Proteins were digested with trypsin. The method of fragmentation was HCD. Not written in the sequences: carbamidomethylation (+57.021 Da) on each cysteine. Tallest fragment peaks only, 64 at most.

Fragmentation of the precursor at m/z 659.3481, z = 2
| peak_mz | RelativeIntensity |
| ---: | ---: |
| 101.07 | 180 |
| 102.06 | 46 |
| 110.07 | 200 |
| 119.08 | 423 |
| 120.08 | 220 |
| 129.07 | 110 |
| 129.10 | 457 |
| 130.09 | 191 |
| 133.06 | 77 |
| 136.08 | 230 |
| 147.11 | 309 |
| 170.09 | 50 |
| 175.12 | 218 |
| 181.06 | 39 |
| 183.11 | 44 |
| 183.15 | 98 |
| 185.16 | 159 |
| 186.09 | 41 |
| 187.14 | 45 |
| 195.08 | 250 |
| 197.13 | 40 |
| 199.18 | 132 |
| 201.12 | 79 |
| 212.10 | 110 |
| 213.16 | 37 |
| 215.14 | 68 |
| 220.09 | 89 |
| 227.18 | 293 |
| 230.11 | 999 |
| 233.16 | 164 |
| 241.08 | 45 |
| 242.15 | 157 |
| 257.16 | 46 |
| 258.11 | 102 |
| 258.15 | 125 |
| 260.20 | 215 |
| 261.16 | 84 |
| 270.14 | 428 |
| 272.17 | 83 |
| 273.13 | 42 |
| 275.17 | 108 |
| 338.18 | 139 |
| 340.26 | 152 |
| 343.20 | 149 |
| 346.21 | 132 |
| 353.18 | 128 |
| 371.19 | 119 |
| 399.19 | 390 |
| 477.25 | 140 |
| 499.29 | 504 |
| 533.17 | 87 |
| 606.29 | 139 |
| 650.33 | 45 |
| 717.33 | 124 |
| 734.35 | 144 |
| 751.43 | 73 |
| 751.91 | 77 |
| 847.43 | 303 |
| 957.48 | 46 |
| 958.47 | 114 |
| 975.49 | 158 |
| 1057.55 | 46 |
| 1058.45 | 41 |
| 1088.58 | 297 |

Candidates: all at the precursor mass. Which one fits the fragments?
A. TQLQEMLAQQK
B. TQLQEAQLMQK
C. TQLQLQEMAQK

Choice C (TQLQLQEMAQK). Matching the b and y ions to the spectrum gives 7 for A, 7 for B and 11 for C.

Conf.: 99%
Fragment annotation: 147.11 -> y1, 275.17 -> y2, 346.21 -> y3, 477.25 -> y4, 606.29 -> y5, 734.35 -> y6, 847.43 -> y7, 975.49 -> y8, 1088.58 -> y9, 230.11 -> b2, 343.20 -> b3, 129.10 -> y1-H2O, 130.09 -> y1-NH3, 257.16 -> y2-H2O, 258.15 -> y2-NH3, 717.33 -> y6-NH3, 957.48 -> y8-H2O, 958.47 -> y8-NH3, 212.10 -> b2-H2O, 650.33 -> parent-H2O++, 353.18 -> int LQE-H2O, 371.19 -> int LQE, 101.07 -> immonium Q, 102.06 -> immonium E